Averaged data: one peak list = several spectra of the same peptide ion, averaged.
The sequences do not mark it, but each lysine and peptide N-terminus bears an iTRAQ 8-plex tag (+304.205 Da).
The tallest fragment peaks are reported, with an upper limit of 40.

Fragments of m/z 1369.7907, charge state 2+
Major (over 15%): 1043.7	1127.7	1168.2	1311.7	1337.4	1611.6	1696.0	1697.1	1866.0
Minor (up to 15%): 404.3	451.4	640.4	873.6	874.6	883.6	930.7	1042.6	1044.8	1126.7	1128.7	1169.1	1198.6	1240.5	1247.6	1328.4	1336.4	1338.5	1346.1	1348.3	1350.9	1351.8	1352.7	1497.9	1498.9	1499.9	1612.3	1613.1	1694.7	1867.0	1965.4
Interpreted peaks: y1 +K 451.4 | y5 883.6 | y7 +PF 1127.7 | y9 +AL 1311.7 | y11 +SV 1497.9 | y13 +PT 1696.0 | y15 +GI 1866.0 | y19^2 1168.2 | b1 +V 404.3 | b5 873.6 | b6 +G 930.7 | b7 +I 1043.7 | b12 1498.9 | b5+i 874.6 | b7+i 1044.8 | y7+i 1128.7 | b12+i 1499.9 | y13+i 1697.1 | y15+i 1867.0
Matches:
#1 VPSWVGIPTSVALPFGVFEK (0.99)
Chemical formula: C118[13C]14H204N28[15N]2O32 | Bonds covered: 10 of 19 | Protein match: Alpha-glucan water dikinase 1, chloroplastic (GWD1, Q9SAC6) | Residues: 1107-1126 | Order taken from the database: P2-V5, P8-T9, S10-V11, P14-F15, G16-E19

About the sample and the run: The sample material stems from Arabidopsis thaliana. The data were collected using CID fragmentation. Fragment masses are of low resolution, good to about 0.5 m/z.